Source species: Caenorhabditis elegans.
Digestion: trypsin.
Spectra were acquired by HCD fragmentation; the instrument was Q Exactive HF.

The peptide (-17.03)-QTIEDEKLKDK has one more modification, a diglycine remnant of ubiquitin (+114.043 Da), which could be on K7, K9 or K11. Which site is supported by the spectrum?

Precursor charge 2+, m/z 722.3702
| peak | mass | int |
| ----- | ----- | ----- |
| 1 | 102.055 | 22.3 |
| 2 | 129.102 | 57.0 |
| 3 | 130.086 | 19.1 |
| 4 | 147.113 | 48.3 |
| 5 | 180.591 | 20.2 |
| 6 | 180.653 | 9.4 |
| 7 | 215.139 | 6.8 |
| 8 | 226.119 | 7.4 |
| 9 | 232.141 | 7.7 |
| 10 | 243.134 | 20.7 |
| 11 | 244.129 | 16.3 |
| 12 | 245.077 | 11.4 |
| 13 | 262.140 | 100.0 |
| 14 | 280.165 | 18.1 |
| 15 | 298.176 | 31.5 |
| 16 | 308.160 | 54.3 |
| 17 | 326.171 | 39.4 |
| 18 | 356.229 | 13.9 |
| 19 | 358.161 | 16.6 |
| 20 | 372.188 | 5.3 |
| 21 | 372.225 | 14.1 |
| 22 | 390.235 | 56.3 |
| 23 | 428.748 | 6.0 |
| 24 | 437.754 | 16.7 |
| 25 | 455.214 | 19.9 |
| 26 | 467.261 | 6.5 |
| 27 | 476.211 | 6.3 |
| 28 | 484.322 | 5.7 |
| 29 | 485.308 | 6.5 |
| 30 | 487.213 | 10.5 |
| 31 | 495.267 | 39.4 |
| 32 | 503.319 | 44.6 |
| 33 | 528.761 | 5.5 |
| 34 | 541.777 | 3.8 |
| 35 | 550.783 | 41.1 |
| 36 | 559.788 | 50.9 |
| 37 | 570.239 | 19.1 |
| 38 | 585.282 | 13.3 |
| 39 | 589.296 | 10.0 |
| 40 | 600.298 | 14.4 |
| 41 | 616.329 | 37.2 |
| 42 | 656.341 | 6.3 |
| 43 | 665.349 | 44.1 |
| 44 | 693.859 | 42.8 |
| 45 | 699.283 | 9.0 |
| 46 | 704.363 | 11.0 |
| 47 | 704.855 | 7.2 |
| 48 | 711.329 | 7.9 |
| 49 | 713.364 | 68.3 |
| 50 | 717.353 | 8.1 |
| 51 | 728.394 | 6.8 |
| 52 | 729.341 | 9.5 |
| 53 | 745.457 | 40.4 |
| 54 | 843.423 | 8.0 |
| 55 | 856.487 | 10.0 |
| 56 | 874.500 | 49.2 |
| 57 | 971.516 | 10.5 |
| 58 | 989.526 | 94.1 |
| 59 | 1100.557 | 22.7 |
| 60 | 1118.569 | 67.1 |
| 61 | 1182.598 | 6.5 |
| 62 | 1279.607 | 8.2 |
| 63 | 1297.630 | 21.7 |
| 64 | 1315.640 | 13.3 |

Looking at y(3)+ at 390.235 and y(4)+ at 503.319, the match is with K7, not with K9. Ion(s) y(1)+ at 147.113, y(2)+ at 262.140 and y(3)+ at 390.235: match for K7, no match for K11. Result: site K7, (-17.03)-QTIEDEK(+114.04)LKDK.

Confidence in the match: secure, 99%
Fragment assignments:
102.055 imm. E
129.102 y(1)-H2O+
130.086 y(1)-NH3+
147.113 y(1)+
215.139 internal TI
243.134 internal IE
244.129 y(2)-H2O+
245.077 internal ED
262.140 y(2)+
298.176 a(3)+
308.160 b(3)-H2O+
326.171 b(3)+
356.229 internal K(+114.04)L
358.161 internal IED
372.188 internal EK(+114.04)
372.225 y(3)-H2O+
390.235 y(3)+
428.748 y(6)-H2O++
437.754 y(6)++
455.214 b(4)+
484.322 internal K(+114.04)LK
485.308 y(4)-H2O+
487.213 internal DEK(+114.04)
495.267 y(7)++
503.319 y(4)+
550.783 y(8)-H2O++
559.788 y(8)++
570.239 b(5)+
600.298 internal DEK(+114.04)L
616.329 y(9)++
699.283 b(6)+
713.364 prec-H2O++
745.457 y(5)+
856.487 y(6)-H2O+
874.500 y(6)+
971.516 y(7)-H2O+
989.526 y(7)+
1100.557 y(8)-H2O+
1118.569 y(8)+
1182.598 b(9)+
1279.607 b(10)-H2O+
1297.630 b(10)+